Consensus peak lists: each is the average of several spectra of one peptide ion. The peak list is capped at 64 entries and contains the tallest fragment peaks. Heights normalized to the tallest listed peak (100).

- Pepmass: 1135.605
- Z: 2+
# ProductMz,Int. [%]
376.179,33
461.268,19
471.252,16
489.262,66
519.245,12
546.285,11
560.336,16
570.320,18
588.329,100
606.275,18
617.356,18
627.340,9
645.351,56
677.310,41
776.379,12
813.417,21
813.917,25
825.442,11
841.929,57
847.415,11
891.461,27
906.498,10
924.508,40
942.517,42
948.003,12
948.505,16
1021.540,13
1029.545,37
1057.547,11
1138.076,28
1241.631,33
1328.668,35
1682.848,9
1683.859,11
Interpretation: EVFLVGPTVSPSPLAVASGGTER (prob. 99%)
Formula: C101H164N26O33
Matched intensity: 94%
Order taken from the database: E1-V2, P7-V9, P11-S12, P13-L14, G19-R23
Fragment ions: 376.179 is b3, 461.268 is a4, 471.252 is b4-H2O, 489.262 is b4, 519.245 is y5, 560.336 is a5, 570.320 is b5-H2O, 588.329 is b5, 606.275 is y6, 617.356 is a6, 627.340 is b6-H2O, 645.351 is b6, 677.310 is y7, 776.379 is y8, 813.417 is y17 2+, 813.917 is y17 2+ isotope, 825.442 is b8-H2O, 841.929 is y18 2+, 847.415 is y9, 891.461 is y19 2+, 924.508 is b9-H2O, 942.517 is b9, 948.003 is y20 2+, 948.505 is y20 2+ isotope, 1021.540 is y21 2+, 1029.545 is b10, 1057.547 is y11, 1241.631 is y13, 1328.668 is y14, 1682.848 is y18, 1683.859 is y18 isotope

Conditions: The sample was obtained from Zea mays. Dissociation method: CID.